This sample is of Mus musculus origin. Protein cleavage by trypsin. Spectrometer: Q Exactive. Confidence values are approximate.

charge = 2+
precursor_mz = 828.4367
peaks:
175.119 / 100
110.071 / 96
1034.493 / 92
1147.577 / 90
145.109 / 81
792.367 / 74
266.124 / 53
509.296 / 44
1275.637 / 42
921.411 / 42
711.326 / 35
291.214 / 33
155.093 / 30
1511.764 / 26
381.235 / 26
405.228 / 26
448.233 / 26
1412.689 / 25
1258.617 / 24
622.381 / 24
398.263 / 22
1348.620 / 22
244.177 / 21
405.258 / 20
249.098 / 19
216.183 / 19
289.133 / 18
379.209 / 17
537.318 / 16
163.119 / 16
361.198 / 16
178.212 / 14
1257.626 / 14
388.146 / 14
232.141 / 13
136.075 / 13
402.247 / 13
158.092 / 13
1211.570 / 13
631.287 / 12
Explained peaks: 175.119 (y1) | 405.228 (y3) | 792.367 (y7) | 921.411 (y8) | 1034.493 (y9) | 1147.577 (y10) | 1275.637 (y11) | 1412.689 (y12) | 244.177 (b1) | 381.235 (b2) | 509.296 (b3) | 622.381 (b4) | 158.092 (y1-17) | 289.133 (y2-17) | 631.287 (y5-17) | 1257.626 (y11-18) | 1258.617 (y11-17) | 216.183 (a1) | 266.124 (internal HQ) | 379.209 (internal HQI) | 388.146 (internal EGSN) | 110.071 (imm H) | 145.109 (whole tag)
Top hit: (itraq4)-VHQILEGSNEVMR - 0.99
Modified residues: an iTRAQ 4-plex tag on the N-terminus
Monoisotopic mass: 1654.8583 Da
Mass error: +0.3 ppm
Matched intensity: 73%
Bonds covered: 8 of 12
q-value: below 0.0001
Taxon: Mus musculus
Measured neutral mass: 1654.859 Da
Stretches of unproven order: G7-E10, V11-M12